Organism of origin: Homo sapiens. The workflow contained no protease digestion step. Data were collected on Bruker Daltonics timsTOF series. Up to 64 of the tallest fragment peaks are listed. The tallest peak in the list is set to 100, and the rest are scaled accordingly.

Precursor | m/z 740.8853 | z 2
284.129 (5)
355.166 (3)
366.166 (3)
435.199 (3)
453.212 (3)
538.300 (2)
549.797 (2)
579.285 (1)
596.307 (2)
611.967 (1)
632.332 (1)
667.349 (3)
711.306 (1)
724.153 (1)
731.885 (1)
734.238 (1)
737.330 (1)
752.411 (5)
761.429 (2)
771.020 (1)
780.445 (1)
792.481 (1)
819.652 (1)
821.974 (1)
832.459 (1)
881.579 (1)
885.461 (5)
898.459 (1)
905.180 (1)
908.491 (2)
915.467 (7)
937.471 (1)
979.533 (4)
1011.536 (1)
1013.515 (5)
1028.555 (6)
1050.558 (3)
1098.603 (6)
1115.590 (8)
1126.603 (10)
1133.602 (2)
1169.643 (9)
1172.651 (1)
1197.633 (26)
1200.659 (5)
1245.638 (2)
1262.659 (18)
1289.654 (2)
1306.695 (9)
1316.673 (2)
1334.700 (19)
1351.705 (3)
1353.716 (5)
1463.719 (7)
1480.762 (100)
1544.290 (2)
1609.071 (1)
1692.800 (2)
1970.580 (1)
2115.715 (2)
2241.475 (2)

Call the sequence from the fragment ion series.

The precursor at m/z 740.8853, charge 2+, has a neutral mass of 1479.756 Da.

The y ions, taken from the C-terminus, build up from water plus a proton (19.018):
y2 284.129: +265.111 = maybe H + Q; order not shown
y3 355.166: +71.037 = A
y5 596.307: +241.141 = maybe L/I + Q; order not shown
y6 752.411: +156.104 = R
y7 915.467: +163.056 = Y
y8 1028.555: +113.088 = L/I
y9 1115.590: +87.035 = S
y10 1262.659: +147.069 = F
Taking the last y ion from MH+ leaves 218.10 = maybe A + F; order not shown

b ladder (N-terminus first), start = proton (1.007):
b(n) 453.212: +452.205 = an unread stretch
b(n) 885.461: +432.249 = an unread stretch
b(n) 1013.515: +128.054 = Q
b(n) 1126.603: +113.088 = L/I
b(n) 1197.633: +71.030 = A
b(n) 1334.700: +137.067 = H
Interval from the last b ion to the full peptide (MH+ less H2O): 128.05 = Q

Partial sequence: [218.10]FSLYRQLAHQ. L = Leu or Ile.

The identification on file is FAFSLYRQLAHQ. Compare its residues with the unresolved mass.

The gap of 218.10 is FA, calculated 218.106.
The peptide's calculated mass is 1479.762 Da.

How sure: 99%
Fragment ions: y2 284.129, y3 355.166, b4-H2O 435.199, b4 453.212, y9-NH3 2+ 549.797, y5-NH3 579.285, y5 596.307, y11 2+ 667.349, p-H2O 2+ 731.885, y6 752.411, b7 885.461, y7-NH3 898.459, y7 915.467, y8-NH3 1011.536, b8 1013.515, y8 1028.555, a9 1098.603, y9 1115.590, b9 1126.603, a10 1169.643, b10 1197.633, y10-NH3 1245.638, y10 1262.659, a11 1306.695, b11-H2O 1316.673, b11 1334.700, p 1480.762